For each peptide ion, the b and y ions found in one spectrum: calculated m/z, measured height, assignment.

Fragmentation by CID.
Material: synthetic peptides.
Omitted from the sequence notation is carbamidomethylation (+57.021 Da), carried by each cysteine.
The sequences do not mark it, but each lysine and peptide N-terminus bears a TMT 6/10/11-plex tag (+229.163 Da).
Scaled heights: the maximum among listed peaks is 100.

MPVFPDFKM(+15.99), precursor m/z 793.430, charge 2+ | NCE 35
361.2107 | 76% b1
441.7333 | 2% y5^2
458.2635 | 4% b2
515.2675 | 7% y6^2
523.3112 | 3% y2
557.3318 | 18% b3
613.3281 | 17% y8^2
670.3796 | 48% y3
704.4003 | 43% b4
710.9068 | 69% b8^2
882.4592 | 40% y5
916.4800 | 72% b6
1029.5277 | 16% y6
1063.5485 | 4% b7
1128.5961 | 2% y7
1225.6488 | 100% y8

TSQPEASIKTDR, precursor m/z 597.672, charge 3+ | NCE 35
175.1190 | 5% y1
331.2179 | 3% b1
374.7294 | 2% y4^2
391.1936 | 2% y3
418.2499 | 3% b2
474.7874 | 2% y6^2
510.3060 | 25% y7^2
546.3085 | 20% b3
574.8273 | 2% y8^2
623.3536 | 12% y9^2
687.3829 | 2% y10^2
700.9111 | 7% b9^2
730.8990 | 12% y11^2
748.4515 | 2% y4
751.4349 | 3% b10^2
772.4039 | 16% b5
808.9484 | 100% b11^2
843.4410 | 2% b6
930.4730 | 2% b7
948.5676 | 1% y6
1019.6047 | 2% y7
1245.7001 | 2% y9

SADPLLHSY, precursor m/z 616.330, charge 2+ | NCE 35
182.0812 | 8% y1
269.1132 | 1% y2
388.2393 | 11% b2
406.1721 | 24% y3
458.2322 | 4% y8^2
482.2767 | 49% b7^2
503.2663 | 100% b3
519.2562 | 4% y4
525.7927 | 76% b8^2
600.3190 | 2% b4
713.4031 | 15% b5
729.3930 | 61% y6
826.4872 | 72% b6
963.5461 | 3% b7
1050.5781 | 24% b8

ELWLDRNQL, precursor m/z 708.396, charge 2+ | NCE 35
359.2128 | 28% b1
374.2034 | 1% y3
472.2969 | 30% b2
521.7978 | 27% b6^2
529.2931 | 2% y8^2
530.3045 | 96% y4
578.8193 | 23% b7^2
642.8485 | 69% b8^2
645.3315 | 14% y5
658.3762 | 35% b3
758.4155 | 18% y6
771.4603 | 31% b4
886.4872 | 100% b5
944.4948 | 33% y7
1042.5883 | 3% b6
1057.5789 | 33% y8
1156.6312 | 2% b7